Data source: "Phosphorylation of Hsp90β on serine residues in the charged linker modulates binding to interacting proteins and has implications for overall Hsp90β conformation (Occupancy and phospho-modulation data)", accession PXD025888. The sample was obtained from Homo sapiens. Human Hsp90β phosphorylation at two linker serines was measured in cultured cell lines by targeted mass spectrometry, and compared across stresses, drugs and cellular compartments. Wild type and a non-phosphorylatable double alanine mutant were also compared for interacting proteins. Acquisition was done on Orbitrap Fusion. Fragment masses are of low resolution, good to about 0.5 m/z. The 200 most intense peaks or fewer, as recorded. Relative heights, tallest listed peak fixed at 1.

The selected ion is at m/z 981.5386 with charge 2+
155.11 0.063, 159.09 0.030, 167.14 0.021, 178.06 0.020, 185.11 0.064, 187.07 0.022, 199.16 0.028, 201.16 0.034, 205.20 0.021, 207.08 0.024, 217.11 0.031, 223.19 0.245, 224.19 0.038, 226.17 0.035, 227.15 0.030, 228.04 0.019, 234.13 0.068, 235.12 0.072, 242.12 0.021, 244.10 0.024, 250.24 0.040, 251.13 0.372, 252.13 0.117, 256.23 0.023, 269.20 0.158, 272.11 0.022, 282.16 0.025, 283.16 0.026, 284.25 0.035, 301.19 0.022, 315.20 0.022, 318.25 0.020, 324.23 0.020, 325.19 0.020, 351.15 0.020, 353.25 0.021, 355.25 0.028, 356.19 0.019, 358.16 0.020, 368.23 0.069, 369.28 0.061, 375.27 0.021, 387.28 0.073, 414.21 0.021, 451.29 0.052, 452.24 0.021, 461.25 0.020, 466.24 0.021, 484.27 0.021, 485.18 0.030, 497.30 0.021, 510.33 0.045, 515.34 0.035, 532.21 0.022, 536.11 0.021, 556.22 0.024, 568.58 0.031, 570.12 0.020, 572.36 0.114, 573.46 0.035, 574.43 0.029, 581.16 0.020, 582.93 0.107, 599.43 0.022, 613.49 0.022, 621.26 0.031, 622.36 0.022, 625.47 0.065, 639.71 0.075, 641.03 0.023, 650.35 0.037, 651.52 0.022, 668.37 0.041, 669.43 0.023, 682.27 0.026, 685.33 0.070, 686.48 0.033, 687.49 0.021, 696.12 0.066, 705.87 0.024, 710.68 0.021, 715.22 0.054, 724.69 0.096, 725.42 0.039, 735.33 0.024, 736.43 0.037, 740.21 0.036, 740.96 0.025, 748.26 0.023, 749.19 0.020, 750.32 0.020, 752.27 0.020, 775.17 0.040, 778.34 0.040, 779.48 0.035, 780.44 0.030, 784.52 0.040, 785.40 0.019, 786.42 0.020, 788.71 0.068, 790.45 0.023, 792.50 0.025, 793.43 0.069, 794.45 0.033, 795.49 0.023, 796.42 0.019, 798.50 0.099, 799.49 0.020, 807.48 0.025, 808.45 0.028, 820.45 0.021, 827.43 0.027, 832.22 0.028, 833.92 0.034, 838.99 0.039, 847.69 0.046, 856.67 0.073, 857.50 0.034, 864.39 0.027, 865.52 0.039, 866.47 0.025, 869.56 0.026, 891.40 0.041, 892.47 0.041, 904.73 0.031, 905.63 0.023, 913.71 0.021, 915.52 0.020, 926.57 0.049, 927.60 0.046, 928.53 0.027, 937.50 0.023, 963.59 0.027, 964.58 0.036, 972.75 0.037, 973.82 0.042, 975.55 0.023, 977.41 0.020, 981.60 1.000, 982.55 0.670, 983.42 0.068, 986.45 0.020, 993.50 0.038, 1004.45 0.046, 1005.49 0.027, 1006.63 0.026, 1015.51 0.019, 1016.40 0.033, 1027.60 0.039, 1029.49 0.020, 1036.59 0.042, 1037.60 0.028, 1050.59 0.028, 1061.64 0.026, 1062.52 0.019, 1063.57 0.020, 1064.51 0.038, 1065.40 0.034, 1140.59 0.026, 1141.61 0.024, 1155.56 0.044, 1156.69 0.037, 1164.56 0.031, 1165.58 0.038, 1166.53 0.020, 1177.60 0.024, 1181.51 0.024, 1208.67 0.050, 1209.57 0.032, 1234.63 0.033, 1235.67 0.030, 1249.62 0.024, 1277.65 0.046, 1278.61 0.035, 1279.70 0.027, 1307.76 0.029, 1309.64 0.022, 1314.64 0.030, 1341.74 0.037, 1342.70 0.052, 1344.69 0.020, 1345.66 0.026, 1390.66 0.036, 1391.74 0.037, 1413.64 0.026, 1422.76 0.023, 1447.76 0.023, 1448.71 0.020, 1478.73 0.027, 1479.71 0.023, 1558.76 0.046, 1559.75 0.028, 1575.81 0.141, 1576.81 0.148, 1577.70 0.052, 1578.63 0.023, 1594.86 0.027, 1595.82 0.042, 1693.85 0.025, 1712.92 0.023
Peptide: HLK[Label:13C(6)15N(2)]PHWNDGAILGFVNK[Label:13C(6)15N(2)]
ID confidence: secure, 99%
Molecular formula: C79[13C]12H136N22[15N]4O22; Monoisotopic mass: 1961.0606 Da; Precursor mass error: +1.0 ppm; Share of listed intensity explained: 29%; Protein: Signal transducer and activator of transcription 5B (STAT5B, P51692); Location: 584-600; Organism: Homo sapiens; Neutral mass: 1961.063 Da; Order taken from the database: H1-L2, N7-D8
Peak labels:
mz,ion
155.11,y1
159.09,Imm-W
223.19,a2
251.13,b2
269.20,y2
368.23,y3
387.28,b3
466.24,b4-H2O
484.27,b4
497.30,y4-H2O
515.34,y4
572.36,y5
573.46,y5 iso1
621.26,b5
668.37,y6-NH3
669.43,y6-NH3 iso1
685.33,y6
686.48,y6 iso1
790.45,b6-NH3
798.50,y7
799.49,y7 iso1
807.48,b6
856.67,y15 2+
869.56,y8
926.57,y9
972.75,precursor-H2O 2+
1036.59,b8
1037.60,b8 iso1
1155.56,y11
1156.69,y11 iso1
1164.56,b10
1277.65,b11
1278.61,b11 iso1
1341.74,y12
1390.66,b12
1391.74,b12 iso1
1447.76,b13
1448.71,b13 iso1
1478.73,y13
1479.71,y13 iso1
1558.76,y14-NH3
1559.75,y14-NH3 iso1
1575.81,y14
1576.81,b14-H2O
1577.70,b14-H2O iso1
1594.86,b14